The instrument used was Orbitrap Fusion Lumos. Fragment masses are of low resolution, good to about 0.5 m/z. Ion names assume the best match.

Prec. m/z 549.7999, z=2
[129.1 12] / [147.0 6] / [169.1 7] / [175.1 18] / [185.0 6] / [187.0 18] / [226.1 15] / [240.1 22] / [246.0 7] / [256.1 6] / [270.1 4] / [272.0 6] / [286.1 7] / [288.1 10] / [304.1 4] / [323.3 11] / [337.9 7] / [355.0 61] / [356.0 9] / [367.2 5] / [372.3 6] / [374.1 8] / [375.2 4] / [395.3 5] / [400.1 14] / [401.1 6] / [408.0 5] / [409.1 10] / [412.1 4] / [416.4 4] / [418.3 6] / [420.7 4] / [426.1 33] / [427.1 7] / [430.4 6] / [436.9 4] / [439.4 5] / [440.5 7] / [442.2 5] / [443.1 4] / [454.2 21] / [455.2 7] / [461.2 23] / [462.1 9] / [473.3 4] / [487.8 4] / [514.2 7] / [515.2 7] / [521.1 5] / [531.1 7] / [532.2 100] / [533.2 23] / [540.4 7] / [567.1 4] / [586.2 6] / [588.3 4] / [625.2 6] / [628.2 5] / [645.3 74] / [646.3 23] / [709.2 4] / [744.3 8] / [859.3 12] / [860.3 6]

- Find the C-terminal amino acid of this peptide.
  Arginine, symbol R.

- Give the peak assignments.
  {"y1 +R": 175.1, "y2 +A": 246.0, "y3 +K": 374.1, "y4 +S": 461.2, "y5 +A": 532.2, "y6 +I": 645.3, "y6++": 323.3, "y7 +V": 744.3, "y8 +D": 859.3, "b2 +[Ammonia-loss]-QQ": 240.1, "b3 +D": 355.0, "b4 +V": 454.2, "b5 +I": 567.1, "y5-H2O": 514.2, "y5-NH3": 515.2, "b3-NH3": 337.9, "a4": 426.1, "b3 iso1": 356.0, "b4 iso1": 455.2, "y4 iso1": 462.1, "y5 iso1": 533.2, "y6 iso1": 646.3, "y8 iso1": 860.3}

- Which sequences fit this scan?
  * [Ammonia-loss]-QQDVIASKAR (prob. 99%)

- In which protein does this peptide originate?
  Lactotransferrin (Ltf, P08071), residues 353 to 362.

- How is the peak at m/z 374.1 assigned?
  That peak, m/z 374.1, is y3: the last 3 residues (KAR), charge 1+.

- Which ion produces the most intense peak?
  Assignment for m/z 532.2: y5, i.e. the last 5 residues (ASKAR), charge 1+.